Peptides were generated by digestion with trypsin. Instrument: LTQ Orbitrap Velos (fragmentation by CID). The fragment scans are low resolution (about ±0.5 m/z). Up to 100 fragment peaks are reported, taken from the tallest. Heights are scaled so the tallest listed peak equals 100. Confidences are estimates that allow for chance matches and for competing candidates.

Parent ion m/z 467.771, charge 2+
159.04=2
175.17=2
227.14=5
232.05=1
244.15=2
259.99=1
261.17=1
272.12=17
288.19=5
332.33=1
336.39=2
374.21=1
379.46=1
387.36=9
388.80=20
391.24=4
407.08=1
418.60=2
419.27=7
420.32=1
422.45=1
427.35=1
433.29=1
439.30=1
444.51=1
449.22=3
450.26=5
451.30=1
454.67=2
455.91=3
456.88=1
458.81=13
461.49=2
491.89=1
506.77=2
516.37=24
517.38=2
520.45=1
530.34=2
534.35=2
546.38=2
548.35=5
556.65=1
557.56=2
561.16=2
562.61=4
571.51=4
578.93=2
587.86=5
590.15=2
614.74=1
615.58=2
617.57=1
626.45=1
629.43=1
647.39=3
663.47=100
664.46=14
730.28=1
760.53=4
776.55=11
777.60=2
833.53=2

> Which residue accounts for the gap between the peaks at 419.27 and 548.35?
The spacing of 129.08 matches glutamate (E), whose residue mass is 129.04.

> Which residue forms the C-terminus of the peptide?
Arginine [R].

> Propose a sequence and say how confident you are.
TGIFEVLR (prob. 99%)

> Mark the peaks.
159.04 → b2
175.17 → y1
272.12 → b3
288.19 → y2
387.36 → y3
388.80 → y6(2+)
391.24 → a4
419.27 → b4
420.32 → b4 isotope
458.81 → parent-H2O(2+)
516.37 → y4
517.38 → y4 isotope
530.34 → b5-H2O
548.35 → b5
647.39 → b6
663.47 → y5
664.46 → y5 isotope
760.53 → b7
776.55 → y6
777.60 → y6 isotope
833.53 → y7

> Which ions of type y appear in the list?
y1, y2, y3, y4, y5, y6 and y7.

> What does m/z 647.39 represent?
For m/z 647.39, the assignment is b6: the first 6 residues (TGIFEV), charge 1+.

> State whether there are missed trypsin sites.
Zero missed sites.

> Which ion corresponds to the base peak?
mz=663.47; ion=y5; description=the last 5 residues (FEVLR), charge 1+